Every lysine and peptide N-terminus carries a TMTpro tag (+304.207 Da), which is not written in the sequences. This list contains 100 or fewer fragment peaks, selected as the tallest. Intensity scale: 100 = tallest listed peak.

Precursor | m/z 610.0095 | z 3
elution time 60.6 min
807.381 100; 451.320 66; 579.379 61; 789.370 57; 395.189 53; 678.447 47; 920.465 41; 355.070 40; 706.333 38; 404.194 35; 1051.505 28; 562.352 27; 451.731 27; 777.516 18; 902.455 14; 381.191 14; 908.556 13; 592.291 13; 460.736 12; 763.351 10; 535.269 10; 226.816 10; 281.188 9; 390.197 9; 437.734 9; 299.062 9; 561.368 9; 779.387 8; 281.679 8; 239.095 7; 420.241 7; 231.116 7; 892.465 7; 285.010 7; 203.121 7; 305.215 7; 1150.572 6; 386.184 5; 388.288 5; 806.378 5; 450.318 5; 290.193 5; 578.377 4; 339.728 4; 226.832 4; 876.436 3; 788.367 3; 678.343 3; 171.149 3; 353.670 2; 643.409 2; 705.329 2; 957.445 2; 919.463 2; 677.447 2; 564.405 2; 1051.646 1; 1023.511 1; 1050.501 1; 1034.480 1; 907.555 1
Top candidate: DDGNTIMVVQK [99%]
Elemental formula: C66[13C]14H136N16[15N]4O25S | Error: +0.5 ppm | Matched intensity: 67% | Backbone bonds with an ion: 10 of 10 | Precursor neutral mass: 1827.007 Da | Order not fixed by the main ion series: none
Peak labels: MV-CO internal = 203.121 | MV internal = 231.116 | y2-NH3++ = 281.679 | y2++ = 290.193 | cleaved tag = 305.215 | y3++ = 339.728 | b1+ = 420.241 | y1+ = 451.320 | b2+ = 535.269 | y2-H2O+ = 561.368 | y2-NH3+ = 562.352 | y2+ = 579.379 | b3+ = 592.291 | a4+ = 678.343 | y3+ = 678.447 | b4+ = 706.333 | y4+ = 777.516 | a5+ = 779.387 | b5-H2O+ = 789.370 | b5+ = 807.381 | a6+ = 892.465 | b6-H2O+ = 902.455 | y5+ = 908.556 | b6+ = 920.465 | a7+ = 1023.511 | b7-NH3+ = 1034.480 | b7+ = 1051.505 | b8+ = 1150.572

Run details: Digestion: trypsin. Measured on Orbitrap Fusion Lumos.